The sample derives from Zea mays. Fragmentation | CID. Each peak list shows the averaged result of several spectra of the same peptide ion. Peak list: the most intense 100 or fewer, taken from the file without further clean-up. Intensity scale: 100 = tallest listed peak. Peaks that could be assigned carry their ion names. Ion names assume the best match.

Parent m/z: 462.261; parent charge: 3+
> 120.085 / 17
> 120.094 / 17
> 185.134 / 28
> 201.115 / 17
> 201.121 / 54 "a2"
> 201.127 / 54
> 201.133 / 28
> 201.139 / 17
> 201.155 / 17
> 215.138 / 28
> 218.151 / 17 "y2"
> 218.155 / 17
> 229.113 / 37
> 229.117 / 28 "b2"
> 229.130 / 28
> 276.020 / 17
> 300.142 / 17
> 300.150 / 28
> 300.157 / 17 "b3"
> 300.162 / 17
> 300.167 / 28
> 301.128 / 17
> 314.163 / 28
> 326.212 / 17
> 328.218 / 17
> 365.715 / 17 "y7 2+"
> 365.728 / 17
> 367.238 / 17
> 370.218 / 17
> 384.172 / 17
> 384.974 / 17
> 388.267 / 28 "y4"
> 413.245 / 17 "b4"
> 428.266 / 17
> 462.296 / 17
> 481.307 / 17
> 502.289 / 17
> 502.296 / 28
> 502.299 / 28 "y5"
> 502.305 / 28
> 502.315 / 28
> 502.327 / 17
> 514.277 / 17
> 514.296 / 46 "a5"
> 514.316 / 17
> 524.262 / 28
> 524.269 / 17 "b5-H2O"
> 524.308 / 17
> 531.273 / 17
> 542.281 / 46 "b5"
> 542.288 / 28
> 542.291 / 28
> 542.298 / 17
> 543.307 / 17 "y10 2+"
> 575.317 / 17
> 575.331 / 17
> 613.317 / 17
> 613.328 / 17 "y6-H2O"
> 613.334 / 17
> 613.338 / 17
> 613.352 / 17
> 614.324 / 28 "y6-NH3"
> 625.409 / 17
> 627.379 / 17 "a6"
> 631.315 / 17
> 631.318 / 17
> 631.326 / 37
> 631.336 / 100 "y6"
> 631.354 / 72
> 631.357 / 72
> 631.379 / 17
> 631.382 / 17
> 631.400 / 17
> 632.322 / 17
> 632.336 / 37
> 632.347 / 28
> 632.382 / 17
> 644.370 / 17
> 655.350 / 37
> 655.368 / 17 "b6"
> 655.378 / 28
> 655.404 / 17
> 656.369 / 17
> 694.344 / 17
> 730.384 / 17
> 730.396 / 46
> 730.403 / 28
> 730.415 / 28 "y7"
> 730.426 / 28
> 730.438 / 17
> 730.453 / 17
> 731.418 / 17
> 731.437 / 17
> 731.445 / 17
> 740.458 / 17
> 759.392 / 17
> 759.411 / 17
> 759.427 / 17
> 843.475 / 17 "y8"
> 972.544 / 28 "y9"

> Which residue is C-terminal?
Lysine (K)

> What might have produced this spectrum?
DLALELVENGLAK
Estimated probability: 99%
Could also be: n/a

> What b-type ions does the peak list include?
b2, b3, b4, b5 and b6.